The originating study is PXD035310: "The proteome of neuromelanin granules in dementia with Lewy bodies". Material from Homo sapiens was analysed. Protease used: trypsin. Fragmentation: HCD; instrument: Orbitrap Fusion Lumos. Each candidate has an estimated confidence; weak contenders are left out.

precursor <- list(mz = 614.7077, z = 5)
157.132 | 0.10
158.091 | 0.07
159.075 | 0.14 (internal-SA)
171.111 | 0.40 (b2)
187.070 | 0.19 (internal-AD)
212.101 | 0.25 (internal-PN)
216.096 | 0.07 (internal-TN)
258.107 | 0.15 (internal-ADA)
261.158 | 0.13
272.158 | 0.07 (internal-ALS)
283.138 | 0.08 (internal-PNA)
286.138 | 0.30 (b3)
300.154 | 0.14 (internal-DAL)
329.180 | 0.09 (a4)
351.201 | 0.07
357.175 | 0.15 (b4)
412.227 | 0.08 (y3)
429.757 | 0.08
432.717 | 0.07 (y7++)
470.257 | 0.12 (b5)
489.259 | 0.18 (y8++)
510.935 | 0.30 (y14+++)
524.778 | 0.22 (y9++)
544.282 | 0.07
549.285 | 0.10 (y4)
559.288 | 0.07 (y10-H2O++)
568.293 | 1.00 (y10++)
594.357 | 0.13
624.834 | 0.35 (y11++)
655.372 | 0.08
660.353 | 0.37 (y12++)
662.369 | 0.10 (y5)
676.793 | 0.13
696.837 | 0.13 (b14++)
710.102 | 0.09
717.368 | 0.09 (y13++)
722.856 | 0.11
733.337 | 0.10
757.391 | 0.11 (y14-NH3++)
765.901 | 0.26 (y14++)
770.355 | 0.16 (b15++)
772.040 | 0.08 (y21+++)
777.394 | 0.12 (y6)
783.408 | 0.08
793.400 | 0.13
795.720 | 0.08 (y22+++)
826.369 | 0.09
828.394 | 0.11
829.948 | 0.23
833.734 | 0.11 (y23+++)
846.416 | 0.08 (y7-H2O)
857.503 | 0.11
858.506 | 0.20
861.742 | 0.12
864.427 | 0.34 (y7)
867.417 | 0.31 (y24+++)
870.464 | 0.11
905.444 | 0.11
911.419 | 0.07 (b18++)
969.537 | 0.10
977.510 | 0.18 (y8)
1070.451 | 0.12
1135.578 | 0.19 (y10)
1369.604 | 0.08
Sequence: VADALTNAVAHVDDM(ox)PNALSALSDLHAH(cam)K, probability 65% / something else, probability 35%